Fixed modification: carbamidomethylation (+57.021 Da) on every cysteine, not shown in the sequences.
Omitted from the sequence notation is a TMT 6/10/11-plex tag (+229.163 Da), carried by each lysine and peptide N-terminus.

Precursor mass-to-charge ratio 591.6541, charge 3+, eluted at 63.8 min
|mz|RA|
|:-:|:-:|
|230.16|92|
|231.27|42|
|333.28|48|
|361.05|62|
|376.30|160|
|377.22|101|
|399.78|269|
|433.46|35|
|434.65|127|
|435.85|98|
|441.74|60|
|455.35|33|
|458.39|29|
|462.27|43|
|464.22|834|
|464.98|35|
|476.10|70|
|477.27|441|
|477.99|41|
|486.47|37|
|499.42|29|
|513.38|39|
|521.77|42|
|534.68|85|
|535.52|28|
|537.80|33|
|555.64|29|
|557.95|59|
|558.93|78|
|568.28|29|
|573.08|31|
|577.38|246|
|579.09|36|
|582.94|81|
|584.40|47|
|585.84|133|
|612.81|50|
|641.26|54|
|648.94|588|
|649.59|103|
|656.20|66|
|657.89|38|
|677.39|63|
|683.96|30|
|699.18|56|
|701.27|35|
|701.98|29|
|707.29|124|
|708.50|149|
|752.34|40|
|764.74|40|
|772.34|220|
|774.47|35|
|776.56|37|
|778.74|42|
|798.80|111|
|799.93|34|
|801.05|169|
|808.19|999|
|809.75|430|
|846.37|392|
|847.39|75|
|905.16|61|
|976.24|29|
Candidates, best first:
  MTGLVDEAIDTK with a sodium ion in place of a proton (+21.982 Da); the site is not settled, probability 90%
Measured neutral mass: 1771.940 Da
Ions assigned:
y1 376.30
y2 477.27
y5(2+) 399.78
y6(2+) 464.22
y7(2+) 521.77
y11(2+) 707.29
b1 361.05
b2 462.27
b6 846.37
b10(2+) 648.94
a1 333.28
parent-H2O(3+) 585.84
b6 iso1 847.39

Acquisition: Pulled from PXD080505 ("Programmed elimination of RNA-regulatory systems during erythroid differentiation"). The study covers Homo sapiens and Mus musculus. Recorded for this sample: material: sorted blood reticulocytes; method: TMT multiplexed, SPS-MS3 with FAIMS; fraction: BPRP fraction 03. Digestion of the proteins employed trypsin. The technique used to fragment the peptides was CID. Fragment masses are of low resolution, good to about 0.5 m/z.